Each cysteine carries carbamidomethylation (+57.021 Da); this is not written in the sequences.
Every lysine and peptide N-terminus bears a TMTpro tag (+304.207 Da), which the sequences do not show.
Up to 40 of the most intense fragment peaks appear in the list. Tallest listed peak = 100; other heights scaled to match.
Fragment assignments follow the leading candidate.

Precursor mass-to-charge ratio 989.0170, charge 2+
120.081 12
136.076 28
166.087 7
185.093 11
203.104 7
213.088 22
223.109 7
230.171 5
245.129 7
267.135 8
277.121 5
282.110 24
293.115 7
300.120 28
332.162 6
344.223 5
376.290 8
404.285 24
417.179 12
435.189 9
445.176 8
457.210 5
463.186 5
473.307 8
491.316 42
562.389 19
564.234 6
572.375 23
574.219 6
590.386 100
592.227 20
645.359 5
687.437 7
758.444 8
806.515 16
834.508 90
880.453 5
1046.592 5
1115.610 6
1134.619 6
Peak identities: 166.09: y1, 267.14: y2, 404.29: b1, 491.32: b2, 590.39: b3, 687.44: b4, 834.51: b5, 1046.59: b7, 473.31: b2-H2O, 572.38: b3-H2O, 1115.61: b8-H2O, 376.29: a1, 562.39: a3, 806.52: a5, 185.09: int(PD-CO), 203.10: int(TT), 213.09: int(PD), 245.13: int(PF), 282.11: int(PDS-H2O), 293.12: int(YE), 300.12: int(PDS), 457.21: int(PFPD), 463.19: int(PDSY), 592.23: int(PDSYE), 120.08: imm. F, 136.08: imm. Y
First choice: VSVPFPDSYEIATTF (0.99)
Mods: only the fixed ones; Chemical formula: C87[13C]7H138N16[15N]2O28; Precursor error: +4.6 ppm; Backbone bonds with an ion: 8 of 14; Source protein: Adipocyte-related X-chromosome expressed sequence 1 (Arxes1, C0HK79); Observed mass: 1976.019 Da; Stretches of unproven order: P6-D7, S8-T13

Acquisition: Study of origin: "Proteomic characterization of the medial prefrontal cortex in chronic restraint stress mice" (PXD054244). organism=Mus musculus. Sample details: material: medial prefrontal cortex. The peptides come from proteins digested with trypsin. Instrument | Orbitrap Fusion Lumos.